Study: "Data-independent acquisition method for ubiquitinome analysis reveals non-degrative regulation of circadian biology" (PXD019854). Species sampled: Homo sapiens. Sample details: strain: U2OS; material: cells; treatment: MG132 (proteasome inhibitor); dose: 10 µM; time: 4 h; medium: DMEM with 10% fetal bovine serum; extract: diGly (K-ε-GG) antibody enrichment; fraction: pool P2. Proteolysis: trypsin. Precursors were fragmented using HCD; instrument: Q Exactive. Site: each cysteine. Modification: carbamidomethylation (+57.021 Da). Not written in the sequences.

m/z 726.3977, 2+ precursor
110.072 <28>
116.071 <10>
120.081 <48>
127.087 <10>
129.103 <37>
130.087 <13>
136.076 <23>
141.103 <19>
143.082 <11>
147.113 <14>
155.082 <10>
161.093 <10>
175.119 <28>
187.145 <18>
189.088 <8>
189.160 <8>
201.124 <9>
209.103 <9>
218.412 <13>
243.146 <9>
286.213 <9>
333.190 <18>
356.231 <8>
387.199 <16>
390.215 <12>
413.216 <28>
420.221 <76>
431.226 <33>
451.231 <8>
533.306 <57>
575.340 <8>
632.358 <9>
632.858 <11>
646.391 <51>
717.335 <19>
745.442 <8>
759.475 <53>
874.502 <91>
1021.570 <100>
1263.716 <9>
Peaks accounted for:
m/z 175.12: y1
m/z 333.19: y3
m/z 420.22: y4
m/z 533.31: y5
m/z 646.39: y6
m/z 759.48: y7
m/z 874.50: y8
m/z 1021.57: y9
m/z 1263.72: y10
m/z 632.36: y10^2
m/z 189.09: b2
m/z 431.23: b3
m/z 413.22: b3-H2O
m/z 161.09: a2
m/z 201.12: int IS
m/z 390.22: int K[GG]F
m/z 120.08: imm F
m/z 632.86: y10^2 iso1
Putative peptide: STK[GG]FDLLISSAR, 99%
Modifications: a diglycine remnant of ubiquitin on K3; Chemical formula: C63H106N18O21; Calculated monoisotopic mass: 1450.7780 Da; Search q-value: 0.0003; From protein: Glucocorticoid modulatory element-binding protein 1 (GMEB1, Q9Y692); Position in protein: 180-191; Protein's organism: Homo sapiens; Order not shown by the fragments: S1-T2, S10-A11